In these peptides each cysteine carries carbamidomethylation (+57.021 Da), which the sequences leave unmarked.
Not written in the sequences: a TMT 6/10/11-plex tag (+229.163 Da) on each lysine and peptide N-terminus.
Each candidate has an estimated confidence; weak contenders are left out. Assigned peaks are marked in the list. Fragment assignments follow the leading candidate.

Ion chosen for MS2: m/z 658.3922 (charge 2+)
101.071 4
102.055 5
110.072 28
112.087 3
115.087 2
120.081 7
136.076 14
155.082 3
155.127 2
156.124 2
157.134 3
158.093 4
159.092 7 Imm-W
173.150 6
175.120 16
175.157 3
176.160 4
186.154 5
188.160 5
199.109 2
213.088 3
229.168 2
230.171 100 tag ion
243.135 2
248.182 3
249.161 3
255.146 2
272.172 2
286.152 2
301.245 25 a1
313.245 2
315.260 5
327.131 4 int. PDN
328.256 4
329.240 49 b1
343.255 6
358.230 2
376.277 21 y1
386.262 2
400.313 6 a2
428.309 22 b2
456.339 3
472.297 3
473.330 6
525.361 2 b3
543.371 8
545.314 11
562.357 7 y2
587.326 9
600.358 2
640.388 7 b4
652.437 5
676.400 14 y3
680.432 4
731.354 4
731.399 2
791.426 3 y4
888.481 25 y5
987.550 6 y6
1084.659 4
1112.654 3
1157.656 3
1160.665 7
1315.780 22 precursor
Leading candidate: VVPDNWK (0.99)
Modifications: only the fixed ones
Elemental formula: C56[13C]8H100N12[15N]2O15
Calculated mass: 1314.7702 Da
Mass error: -0.2 ppm
Share of listed intensity explained: 58%
Organism: Homo sapiens
Neutral mass: 1314.770 Da
Order not shown by the fragments: none

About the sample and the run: The biological source of the sample is Homo sapiens. Recorded for this sample: strain: iPSC line with NKX2-1 GFP and SFTPC tdTomato reporters; material: iPSC-derived alveolar epithelial type 2 cells; genotype: doxycycline-inducible KRAS G12D in AAVS1; extract: whole proteome; tmt mix: doxycycline vs vehicle. Digestion was done with trypsin. The mass spectrometer used for acquisition was Q Exactive HF-X. Peaks come from MaxQuant's processed lists, in which most multiply charged fragments are given as 1+.